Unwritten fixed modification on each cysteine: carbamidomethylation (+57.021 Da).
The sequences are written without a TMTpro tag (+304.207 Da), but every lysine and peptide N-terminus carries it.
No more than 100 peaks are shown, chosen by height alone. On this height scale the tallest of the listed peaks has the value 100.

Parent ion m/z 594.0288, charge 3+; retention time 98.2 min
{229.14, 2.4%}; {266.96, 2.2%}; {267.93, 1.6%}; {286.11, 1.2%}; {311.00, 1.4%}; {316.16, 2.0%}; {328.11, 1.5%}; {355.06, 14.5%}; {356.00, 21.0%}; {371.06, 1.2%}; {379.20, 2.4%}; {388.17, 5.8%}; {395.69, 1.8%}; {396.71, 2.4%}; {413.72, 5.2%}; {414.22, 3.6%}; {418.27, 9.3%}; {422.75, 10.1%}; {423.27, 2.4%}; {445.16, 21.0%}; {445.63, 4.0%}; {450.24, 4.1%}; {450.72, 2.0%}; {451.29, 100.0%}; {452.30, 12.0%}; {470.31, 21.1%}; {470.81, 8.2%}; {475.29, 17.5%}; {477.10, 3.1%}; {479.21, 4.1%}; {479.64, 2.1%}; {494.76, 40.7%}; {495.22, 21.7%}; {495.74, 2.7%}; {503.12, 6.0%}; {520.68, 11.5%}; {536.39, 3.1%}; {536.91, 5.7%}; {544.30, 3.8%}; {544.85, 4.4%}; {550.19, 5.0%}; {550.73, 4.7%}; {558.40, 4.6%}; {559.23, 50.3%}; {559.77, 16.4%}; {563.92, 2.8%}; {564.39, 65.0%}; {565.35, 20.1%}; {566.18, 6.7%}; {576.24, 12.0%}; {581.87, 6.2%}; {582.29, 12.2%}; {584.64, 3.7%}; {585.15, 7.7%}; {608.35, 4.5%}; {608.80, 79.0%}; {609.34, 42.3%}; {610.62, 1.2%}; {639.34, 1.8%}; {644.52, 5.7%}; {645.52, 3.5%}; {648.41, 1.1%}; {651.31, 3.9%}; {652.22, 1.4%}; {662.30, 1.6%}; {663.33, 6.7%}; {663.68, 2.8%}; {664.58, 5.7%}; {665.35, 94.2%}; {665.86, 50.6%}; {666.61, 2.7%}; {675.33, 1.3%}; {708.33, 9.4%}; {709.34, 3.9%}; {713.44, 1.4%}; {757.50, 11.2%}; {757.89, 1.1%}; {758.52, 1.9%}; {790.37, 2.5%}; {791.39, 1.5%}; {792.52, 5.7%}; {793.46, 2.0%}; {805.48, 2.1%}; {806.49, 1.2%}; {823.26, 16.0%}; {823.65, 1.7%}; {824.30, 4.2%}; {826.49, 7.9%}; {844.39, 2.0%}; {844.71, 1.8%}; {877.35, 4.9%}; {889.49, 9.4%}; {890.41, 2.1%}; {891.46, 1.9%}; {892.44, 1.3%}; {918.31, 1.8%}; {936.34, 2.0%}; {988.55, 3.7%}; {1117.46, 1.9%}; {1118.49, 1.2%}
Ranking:
1. DAIADVVEVLK (99%)
Modified residues: only the fixed ones; Theoretical neutral mass: 1779.0639 Da; Mass error: +0.4 ppm; Explained intensity: 51%; Bonds covered: 6 of 10; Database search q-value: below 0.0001; Order taken from the database: D1-D5
Matched peaks:
y1+	451.29
b10++	665.35
b9++	608.80
y2+	564.39
b8++	559.23
b7++	494.76
b6++	445.16
y2+ 13C	565.35
a3+	576.24
y1+ 13C	452.30
b6+	889.49
y3+	663.33
y4+	792.52
b7+	988.55
b5+	790.37
b6+ 13C	890.41
y4+ 13C	793.46
b5+ 13C	791.39

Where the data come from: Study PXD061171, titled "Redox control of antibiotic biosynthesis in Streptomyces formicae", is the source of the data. This one is from Streptomyces formicae. Conditions of this sample: material: whole-cell biomass; medium: SFM agar; time: 5 days growth. Cleaved with trypsin. MS/MS on Orbitrap Eclipse, fragmentation by CID. Fragment tolerance: 0.5 m/z.